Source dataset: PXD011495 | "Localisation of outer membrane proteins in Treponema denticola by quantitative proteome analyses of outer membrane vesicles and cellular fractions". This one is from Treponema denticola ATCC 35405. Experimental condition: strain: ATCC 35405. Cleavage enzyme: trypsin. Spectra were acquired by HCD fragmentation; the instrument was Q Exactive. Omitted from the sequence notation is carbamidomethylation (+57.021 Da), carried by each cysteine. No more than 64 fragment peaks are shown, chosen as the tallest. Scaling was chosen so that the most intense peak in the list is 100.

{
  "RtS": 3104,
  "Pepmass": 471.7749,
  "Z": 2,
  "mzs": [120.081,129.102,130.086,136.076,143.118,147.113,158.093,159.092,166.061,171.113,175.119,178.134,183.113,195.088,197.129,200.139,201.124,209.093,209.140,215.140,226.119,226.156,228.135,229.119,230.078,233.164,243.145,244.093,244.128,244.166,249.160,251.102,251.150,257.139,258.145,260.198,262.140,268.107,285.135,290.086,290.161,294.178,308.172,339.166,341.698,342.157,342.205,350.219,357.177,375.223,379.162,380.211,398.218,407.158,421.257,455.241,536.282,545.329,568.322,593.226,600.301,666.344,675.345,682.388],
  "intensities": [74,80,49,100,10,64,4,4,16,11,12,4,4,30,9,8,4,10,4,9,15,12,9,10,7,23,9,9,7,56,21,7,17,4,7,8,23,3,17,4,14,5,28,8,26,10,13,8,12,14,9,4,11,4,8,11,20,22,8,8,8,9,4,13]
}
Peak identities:
147.113 → y1
262.140 → y2
375.223 → y3
545.329 → y5
682.388 → y6
341.698 → y6(2+)
398.218 → b3
455.241 → b4
568.322 → b5
129.102 → y1-18
130.086 → y1-17
244.128 → y2-18
380.211 → b3-18
233.164 → a2
308.172 → int(HGI)
342.157 → int(FHG)
342.205 → int(ILD)
421.257 → int(HGIL)
120.081 → immonium F
Candidates: {"LFHGILDK": "99%"}
PTMs: none
Bonds covered: 6 of 7
Neutral mass: 941.535 Da